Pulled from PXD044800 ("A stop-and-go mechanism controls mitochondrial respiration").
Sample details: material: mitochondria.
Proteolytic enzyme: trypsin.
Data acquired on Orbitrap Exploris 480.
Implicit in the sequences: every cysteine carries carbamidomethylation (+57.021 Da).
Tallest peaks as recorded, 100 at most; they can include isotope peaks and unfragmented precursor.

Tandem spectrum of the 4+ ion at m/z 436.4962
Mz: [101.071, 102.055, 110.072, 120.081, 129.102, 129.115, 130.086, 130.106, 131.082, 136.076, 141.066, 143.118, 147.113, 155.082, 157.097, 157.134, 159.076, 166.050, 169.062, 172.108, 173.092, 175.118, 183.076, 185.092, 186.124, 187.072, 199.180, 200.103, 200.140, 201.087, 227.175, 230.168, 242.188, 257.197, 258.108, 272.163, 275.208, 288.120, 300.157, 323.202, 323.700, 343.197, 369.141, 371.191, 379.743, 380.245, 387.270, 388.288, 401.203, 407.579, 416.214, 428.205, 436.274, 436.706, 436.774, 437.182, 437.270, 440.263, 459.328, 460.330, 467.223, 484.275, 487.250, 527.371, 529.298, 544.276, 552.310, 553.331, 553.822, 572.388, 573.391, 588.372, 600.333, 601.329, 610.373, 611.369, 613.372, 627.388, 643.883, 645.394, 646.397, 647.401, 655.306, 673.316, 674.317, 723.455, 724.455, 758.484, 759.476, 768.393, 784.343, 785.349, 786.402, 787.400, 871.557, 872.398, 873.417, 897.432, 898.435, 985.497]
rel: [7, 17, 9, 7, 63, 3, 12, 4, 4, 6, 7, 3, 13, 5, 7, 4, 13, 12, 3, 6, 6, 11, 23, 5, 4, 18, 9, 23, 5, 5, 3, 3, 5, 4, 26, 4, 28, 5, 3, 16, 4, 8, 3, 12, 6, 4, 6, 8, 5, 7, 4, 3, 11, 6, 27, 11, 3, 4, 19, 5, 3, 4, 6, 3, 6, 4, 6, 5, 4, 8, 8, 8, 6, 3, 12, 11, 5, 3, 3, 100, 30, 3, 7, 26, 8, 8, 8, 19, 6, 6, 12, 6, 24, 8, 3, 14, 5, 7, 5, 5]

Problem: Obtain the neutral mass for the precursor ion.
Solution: By the relation M = (m/z − 1.00728) × 4, M is 1741.956 Da.

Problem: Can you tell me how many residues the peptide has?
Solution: It has 17 residues.

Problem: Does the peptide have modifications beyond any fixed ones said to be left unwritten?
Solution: No.

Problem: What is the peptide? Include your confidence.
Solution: {"AQGEAKSAELIGEAIKK": "confident"}

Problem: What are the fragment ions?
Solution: 645.394 y6, 129.102 y1-H2O, 646.397 y6+i, 275.208 y2, 258.108 int(GEA), 200.103 b2, 183.076 b2-NH3, 758.484 y7, 459.328 y4, 102.055 Imm-E, 323.202 y6(2+), 147.113 y1, 371.191 int(IGEA), 130.086 y1-NH3, 588.372 y5, 388.288 y3, 655.306 b7-NH3, 101.071 Imm-Q, 379.743 y7(2+), 172.108 a2, 460.330 y4+i, 401.203 int(SAEL), 985.497 b10, 288.120 int(SAE), 380.245 y7(2+)+i, 416.214 int(EAKS), 257.197 y2-H2O, 130.106 y1-H2O+i, 323.700 y6(2+)+i, 230.168 y4(2+), 369.141 b4-NH3, 871.557 y8, 643.883 y12(2+), 627.388 y6-H2O, 647.401 y6+2i, 300.157 int(IGE)

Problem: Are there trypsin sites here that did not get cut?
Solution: The peptide has 2, after K6 and K16.

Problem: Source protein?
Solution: Prohibitin-2 (PHB2, P50085), residues 245 to 261.

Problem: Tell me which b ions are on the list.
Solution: b2 and b10.

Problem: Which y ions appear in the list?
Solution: y1, y2, y3, y4, y5, y6, y7, y8 and y12.